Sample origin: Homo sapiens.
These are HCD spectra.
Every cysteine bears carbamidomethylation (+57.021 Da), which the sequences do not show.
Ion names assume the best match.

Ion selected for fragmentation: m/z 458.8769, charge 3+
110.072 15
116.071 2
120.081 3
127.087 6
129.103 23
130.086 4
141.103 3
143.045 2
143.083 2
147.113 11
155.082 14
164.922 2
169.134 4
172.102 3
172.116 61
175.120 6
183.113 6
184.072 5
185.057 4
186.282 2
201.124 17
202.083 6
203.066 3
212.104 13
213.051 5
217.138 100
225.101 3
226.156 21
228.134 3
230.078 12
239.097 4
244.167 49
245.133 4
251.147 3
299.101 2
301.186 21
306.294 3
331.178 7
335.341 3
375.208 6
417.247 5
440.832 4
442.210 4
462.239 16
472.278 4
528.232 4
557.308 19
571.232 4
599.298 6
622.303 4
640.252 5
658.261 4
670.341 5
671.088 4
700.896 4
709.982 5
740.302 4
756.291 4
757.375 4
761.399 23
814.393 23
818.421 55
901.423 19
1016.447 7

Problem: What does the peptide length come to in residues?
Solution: 13 residues long.

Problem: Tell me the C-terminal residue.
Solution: Lysine, symbol K.

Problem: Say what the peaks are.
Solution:
110.072	H immonium
129.103	y1-H2O+
130.086	y1-NH3+
147.113	y1+
185.057	DS-H2O internal
202.083	ND-CO internal
203.066	DS internal
217.138	a2+
225.101	HS internal
226.156	y2-H2O+
228.134	LN internal
230.078	ND internal
244.167	y2+
245.133	b2+
331.178	a3+
375.208	y3+
442.210	y9-H2O++
462.239	y4+
599.298	y5+
622.303	y12++
670.341	y6+
757.375	y7+
814.393	y8+
901.423	y9+
1016.447	y10+

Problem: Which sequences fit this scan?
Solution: MLNDSGSAHSMPK, probability 99%